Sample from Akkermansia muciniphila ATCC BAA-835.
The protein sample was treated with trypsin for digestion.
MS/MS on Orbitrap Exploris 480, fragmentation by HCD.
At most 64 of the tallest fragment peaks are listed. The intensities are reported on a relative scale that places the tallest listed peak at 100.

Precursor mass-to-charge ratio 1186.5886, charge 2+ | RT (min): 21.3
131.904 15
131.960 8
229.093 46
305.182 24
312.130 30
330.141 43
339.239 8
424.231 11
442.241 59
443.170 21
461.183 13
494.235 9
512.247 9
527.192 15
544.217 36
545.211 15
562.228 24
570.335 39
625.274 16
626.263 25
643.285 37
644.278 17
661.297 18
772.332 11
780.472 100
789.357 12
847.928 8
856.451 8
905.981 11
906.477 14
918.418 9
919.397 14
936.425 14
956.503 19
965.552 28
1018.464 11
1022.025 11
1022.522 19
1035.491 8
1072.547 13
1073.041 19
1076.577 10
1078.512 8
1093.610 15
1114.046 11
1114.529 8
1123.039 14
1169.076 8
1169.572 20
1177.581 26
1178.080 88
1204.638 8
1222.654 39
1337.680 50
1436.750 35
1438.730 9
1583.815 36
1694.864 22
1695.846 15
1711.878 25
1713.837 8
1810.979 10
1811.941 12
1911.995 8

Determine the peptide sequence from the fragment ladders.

The 2+ precursor ion, m/z 1186.5886, has neutral mass 2371.163 Da.

The y series goes from the C-terminus, and its starting value is water plus a proton (19.018):
y(n) 305.182: +286.164 = a stretch that the mass alone does not identify
y(n) 442.241: +137.059 = H
y(n) 570.335: +128.094 = K
y(n) 780.472: +210.137 = a gap consistent with L/I + P
y(n) 965.552: +185.080 = a gap consistent with A + N, or G + Q
y(n) 1093.610: +128.058 = Q
y(n) 1222.654: +129.044 = E
y(n) 1337.680: +115.026 = D
y(n) 1436.750: +99.070 = V
y(n) 1583.815: +147.065 = F
y(n) 1711.878: +128.063 = Q
y(n) 1911.995: +200.117 = a gap consistent with L/I + S, or T + V
Final y -> MH+: 460.17 = a stretch that the mass alone does not identify

Beginning at a proton (1.007), read the b ions from the N-terminus:
b2 229.093: +228.086 = a gap consistent with M + P, or N + N
b3 330.141: +101.048 = T
b4 461.183: +131.042 = M
b5 562.228: +101.045 = T
b6 661.297: +99.069 = V
b7 789.357: +128.060 = Q
b8 936.425: +147.068 = F
b9 1035.491: +99.066 = V

From these steps alone: <gap 228.086>TMTVQFVDEQ<gap 185.080><gap 210.137>KH<gap 286.164>.

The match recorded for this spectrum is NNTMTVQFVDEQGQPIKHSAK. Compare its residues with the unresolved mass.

228.086: NN, 228.086 by calculation
185.080: GQ, 185.080 by calculation
210.137: PI, 210.137 by calculation
286.164: SAK, 286.164 by calculation
Its calculated mass is 2371.159 Da, and the precursor gives 2371.163.

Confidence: firm
Identified fragments:
y7	780.472
p-NH3++	1178.080
y4	442.241
y12	1337.680
b2	229.093
b3	330.141
y11	1222.654
y5	570.335
b6-H2O	643.285
b5-H2O	544.217
y14	1583.815
y13	1436.750
b3-H2O	312.130
y9	965.552
p-H2O++	1177.581
y15	1711.878
b5	562.228
y3	305.182
y15-NH3	1694.864
b4-H2O	443.170
y17++	956.503
y19++ isotope	1073.041
y18++ isotope	1022.522
b6	661.297
y10	1093.610
b8-NH3	919.397
y16++ isotope	906.477
b8	936.425
b4	461.183
y19++	1072.547
b7	789.357
y18++	1022.025
y16++	905.981
b7-NH3	772.332
b9-NH3	1018.464
y4-H2O	424.231
y10-NH3	1076.577
b8-H2O	918.418
y15-NH3++	847.928
int PIK	339.239
y17	1911.995
b9	1035.491
y11-H2O	1204.638